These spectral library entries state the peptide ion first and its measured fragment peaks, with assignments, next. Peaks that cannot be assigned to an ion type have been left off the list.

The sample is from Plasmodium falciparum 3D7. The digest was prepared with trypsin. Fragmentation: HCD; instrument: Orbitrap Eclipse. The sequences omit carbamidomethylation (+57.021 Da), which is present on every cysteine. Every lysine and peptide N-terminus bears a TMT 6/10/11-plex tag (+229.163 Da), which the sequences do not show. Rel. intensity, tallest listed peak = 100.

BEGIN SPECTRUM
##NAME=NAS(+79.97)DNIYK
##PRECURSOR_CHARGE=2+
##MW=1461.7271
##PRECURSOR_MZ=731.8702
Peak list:
136.076 : 6% = immonium Y
230.077 : 1% = int DN
230.170 : 100% = tag ion
316.218 : 13% = a1
344.213 : 40% = b1
376.276 : 39% = y1
387.256 : 13% = a2
415.250 : 15% = b2
484.272 : 13% = b3-H3PO4
521.329 : 1% = y2-H2O
539.339 : 37% = y2
599.299 : 31% = b4-H3PO4
652.423 : 10% = y3
682.883 : 75% = precursor-H3PO4²⁺
713.342 : 22% = b5-H3PO4
749.440 : 4% = y4-NH3
766.466 : 26% = y4
811.318 : 2% = b5
826.426 : 12% = b6-H3PO4
881.493 : 7% = y5
950.514 : 9% = y6-H3PO4
989.489 : 8% = b7-H3PO4
1021.551 : 10% = y7-H3PO4
END SPECTRUM
Estimated confidence: near certain

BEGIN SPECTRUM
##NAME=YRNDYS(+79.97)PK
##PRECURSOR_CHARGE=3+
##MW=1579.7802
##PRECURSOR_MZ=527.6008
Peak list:
136.076 : 17% = immonium Y
230.170 : 42% = tag ion
237.168 : 6% = y2²⁺
275.171 : 10% = b2²⁺
323.679 : 2% = b3-NH3²⁺
332.193 : 7% = b3²⁺
365.239 : 3% = a1
376.276 : 29% = y1
380.701 : 4% = b4-H2O²⁺
381.194 : 2% = b4-NH3²⁺
389.706 : 100% = b4²⁺
393.234 : 7% = b1
471.239 : 4% = b5²⁺
473.329 : 53% = y2
494.943 : 38% = precursor-H3PO4³⁺
505.749 : 27% = b6-H3PO4²⁺
532.309 : 7% = b2-NH3
542.351 : 7% = y3-H3PO4
549.336 : 3% = b2
554.276 : 2% = b7-H3PO4²⁺
646.352 : 7% = b3-NH3
705.414 : 13% = y4-H3PO4
761.379 : 21% = b4-NH3
778.406 : 9% = b4
924.443 : 2% = b5-NH3
934.484 : 2% = y6-H3PO4
941.469 : 2% = b5
1010.490 : 3% = b6-H3PO4
1170.560 : 2% = y7-H2O
END SPECTRUM
Estimated confidence: near certain

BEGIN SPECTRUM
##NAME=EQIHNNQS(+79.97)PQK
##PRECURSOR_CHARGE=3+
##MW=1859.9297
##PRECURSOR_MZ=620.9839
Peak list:
110.071 : 71% = immonium H
226.119 : 4% = int PQ
229.093 : 5% = int NN
230.170 : 60% = tag ion
252.109 : 10% = int HN
301.197 : 11% = y3²⁺
331.218 : 7% = a1
335.708 : 4% = y4-H3PO4²⁺
359.213 : 28% = b1
366.152 : 4% = int HNN
369.211 : 23% = b4²⁺
376.276 : 56% = y1
426.233 : 23% = b5²⁺
426.734 : 25% = b5²⁺ 13C
459.277 : 15% = a2
469.258 : 4% = b2-H2O
474.743 : 4% = b6-NH3²⁺
483.255 : 10% = b6²⁺
486.324 : 3% = y2-H2O
487.272 : 100% = b2
487.307 : 10% = y2-NH3
504.335 : 25% = y2
538.774 : 3% = b7-NH3²⁺
572.361 : 34% = a3
583.377 : 3% = y3-H2O
600.356 : 77% = b3
601.388 : 62% = y3
670.409 : 16% = y4-H3PO4
709.419 : 8% = a4
737.414 : 17% = b4
798.467 : 3% = y5-H3PO4
851.460 : 5% = b5
912.510 : 3% = y6-H3PO4
913.511 : 3% = y6-H3PO4 13C
965.500 : 4% = b6
966.502 : 4% = b6 13C
END SPECTRUM
Estimated confidence: near certain

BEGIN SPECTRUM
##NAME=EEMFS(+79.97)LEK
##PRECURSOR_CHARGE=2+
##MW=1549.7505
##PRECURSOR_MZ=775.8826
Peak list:
120.081 : 3% = immonium F
230.170 : 83% = tag ion
331.218 : 14% = a1
344.213 : 2% = y4-H3PO4²⁺
359.213 : 22% = b1
376.276 : 30% = y1
460.261 : 12% = a2
487.308 : 4% = y2-H2O
488.255 : 35% = b2
505.318 : 10% = y2
591.301 : 7% = a3
618.403 : 9% = y3
619.296 : 21% = b3
687.424 : 11% = y4-H3PO4
726.894 : 100% = precursor-H3PO4²⁺
738.369 : 7% = a4
766.365 : 11% = b4
834.492 : 12% = y5-H3PO4
835.386 : 13% = b5-H3PO4
948.470 : 9% = b6-H3PO4
965.532 : 8% = y6-H3PO4
1077.512 : 11% = b7-H3PO4
1094.573 : 9% = y7-H3PO4
END SPECTRUM
Estimated confidence: near certain